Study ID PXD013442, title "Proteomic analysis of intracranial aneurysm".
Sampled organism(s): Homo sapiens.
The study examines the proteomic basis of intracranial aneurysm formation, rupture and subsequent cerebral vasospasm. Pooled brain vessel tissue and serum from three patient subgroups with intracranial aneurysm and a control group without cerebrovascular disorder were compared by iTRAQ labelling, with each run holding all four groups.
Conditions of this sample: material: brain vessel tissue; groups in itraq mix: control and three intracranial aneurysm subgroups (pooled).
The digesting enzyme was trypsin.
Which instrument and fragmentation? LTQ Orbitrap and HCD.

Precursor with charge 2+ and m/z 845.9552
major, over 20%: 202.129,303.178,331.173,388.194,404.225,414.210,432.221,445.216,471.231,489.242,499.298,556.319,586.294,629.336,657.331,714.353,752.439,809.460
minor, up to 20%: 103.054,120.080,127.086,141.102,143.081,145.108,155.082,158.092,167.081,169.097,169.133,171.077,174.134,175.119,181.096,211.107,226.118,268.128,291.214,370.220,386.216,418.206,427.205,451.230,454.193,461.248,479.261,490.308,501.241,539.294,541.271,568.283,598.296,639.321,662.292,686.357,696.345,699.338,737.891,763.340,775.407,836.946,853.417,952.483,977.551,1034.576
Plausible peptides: {"(itraq4)-GETGPAGPAGPVGPVGAR": 0.99}
Modifications: an iTRAQ 4-plex tag on the N-terminus | Formula: C70[13C]3H119N22[15N]O23 | Calculated mass: 1689.8920 Da | Protein match: Collagen alpha-1(I) chain (COL1A1, P02452) | Residues: 1067-1084 | Taxon: Homo sapiens
Peak assignments: internal GP-CO 127.09, internal PA-CO 141.10, tag ion 145.11, internal GP 155.08, y1-NH3+ 158.09, internal PA 169.10, a1+ 174.13, y1+ 175.12, b1+ 202.13, internal GPA 226.12, y3+ 303.18, b2+ 331.17, a3+ 404.23, b3-H2O+ 414.21, b3+ 432.22, internal PAGPAG 451.23, a4+ 461.25, b4-H2O+ 471.23, internal PAGPVG 479.26, b4+ 489.24, y5+ 499.30, y6-NH3+ 539.29, y6+ 556.32, b5-H2O+ 568.28, b5+ 586.29, a6+ 629.34, b6-H2O+ 639.32, b6+ 657.33, a7+ 686.36, b7-H2O+ 696.35, b7+ 714.35, y8+ 752.44, y9+ 809.46, precursor-H2O++ 836.95, y11+ 977.55, y12+ 1034.58